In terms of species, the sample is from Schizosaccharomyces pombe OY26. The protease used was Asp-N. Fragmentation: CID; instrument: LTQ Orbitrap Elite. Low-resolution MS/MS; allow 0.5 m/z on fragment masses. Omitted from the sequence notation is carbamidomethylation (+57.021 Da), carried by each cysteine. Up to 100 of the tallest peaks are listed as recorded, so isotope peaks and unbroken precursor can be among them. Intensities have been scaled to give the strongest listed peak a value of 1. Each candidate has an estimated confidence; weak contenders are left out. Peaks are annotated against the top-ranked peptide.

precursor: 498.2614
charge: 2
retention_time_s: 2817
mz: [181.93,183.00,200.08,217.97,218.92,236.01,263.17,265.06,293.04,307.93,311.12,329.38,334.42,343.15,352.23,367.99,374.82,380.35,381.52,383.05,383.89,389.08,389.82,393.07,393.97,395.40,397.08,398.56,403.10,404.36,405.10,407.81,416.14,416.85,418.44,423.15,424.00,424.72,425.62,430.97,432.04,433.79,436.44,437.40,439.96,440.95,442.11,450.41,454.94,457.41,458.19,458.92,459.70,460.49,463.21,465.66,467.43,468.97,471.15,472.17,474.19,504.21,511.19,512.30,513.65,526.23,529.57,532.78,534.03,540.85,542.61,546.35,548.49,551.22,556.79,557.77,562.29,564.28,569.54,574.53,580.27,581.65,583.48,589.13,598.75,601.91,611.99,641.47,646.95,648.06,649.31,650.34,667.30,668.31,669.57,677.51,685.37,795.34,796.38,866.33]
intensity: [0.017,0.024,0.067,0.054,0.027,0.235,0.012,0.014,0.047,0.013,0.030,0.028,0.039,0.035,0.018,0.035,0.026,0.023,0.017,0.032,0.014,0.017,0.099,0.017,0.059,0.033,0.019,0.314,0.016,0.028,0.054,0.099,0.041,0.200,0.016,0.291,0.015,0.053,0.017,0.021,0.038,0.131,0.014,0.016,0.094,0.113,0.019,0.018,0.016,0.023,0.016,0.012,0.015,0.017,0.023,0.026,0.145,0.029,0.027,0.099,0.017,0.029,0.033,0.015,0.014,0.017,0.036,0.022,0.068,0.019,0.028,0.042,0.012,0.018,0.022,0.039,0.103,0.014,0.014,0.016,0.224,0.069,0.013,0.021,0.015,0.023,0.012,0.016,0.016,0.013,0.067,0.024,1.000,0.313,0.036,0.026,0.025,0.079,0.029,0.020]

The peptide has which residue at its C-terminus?
It is tyrosine (Y).

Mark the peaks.
467.43 -> y3 +REY; 580.27 -> y4 +I; 667.30 -> y5 +S; 795.34 -> y6 +K; 398.56 -> y6^2; 433.79 -> y7^2 +A; 416.14 -> b4; 685.37 -> b6 +IR; 407.81 -> b7^2 +E; 293.04 -> y2-18; 562.29 -> y4-18; 649.31 -> y5-18; 183.00 -> b2-18; 511.19 -> b5-18; 668.31 -> y5 iso1

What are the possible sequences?
(ac)-SAKSIREY - very high, 99%

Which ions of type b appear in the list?
b4, b6 and b7.

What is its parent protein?
Probable ATP-citrate synthase subunit 2 (SPAC22A12.16, O13907), residues 2 to 9.

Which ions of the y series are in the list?
y3, y4, y5, y6 and y7.